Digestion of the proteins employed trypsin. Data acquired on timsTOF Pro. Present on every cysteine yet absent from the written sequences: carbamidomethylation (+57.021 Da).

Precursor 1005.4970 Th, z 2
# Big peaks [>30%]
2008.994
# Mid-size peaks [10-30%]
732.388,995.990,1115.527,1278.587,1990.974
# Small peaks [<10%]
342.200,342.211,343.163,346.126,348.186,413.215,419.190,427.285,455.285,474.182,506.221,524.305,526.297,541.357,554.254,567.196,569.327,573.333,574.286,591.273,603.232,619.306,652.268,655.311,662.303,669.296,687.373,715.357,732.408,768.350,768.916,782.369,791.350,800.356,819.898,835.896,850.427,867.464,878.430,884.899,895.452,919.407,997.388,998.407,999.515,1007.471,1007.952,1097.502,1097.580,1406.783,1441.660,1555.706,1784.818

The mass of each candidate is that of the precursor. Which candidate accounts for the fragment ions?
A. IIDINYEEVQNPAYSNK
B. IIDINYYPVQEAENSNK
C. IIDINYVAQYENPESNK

Pick B, IIDINYYPVQEAENSNK.

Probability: 99%
Matched peaks: b3 (342.20); y3 (348.19); b4 (455.29); internal DINY (506.22); internal INYY (554.25); b5 (569.33); y5 (591.27); y6 (662.30); b6-NH3 (715.36); b6 (732.39); y7 (791.35); b7-NH3 (878.43); b7 (895.45); y8 (919.41); y10 (1115.53); y11 (1278.59); y12 (1441.66); y13 (1555.71)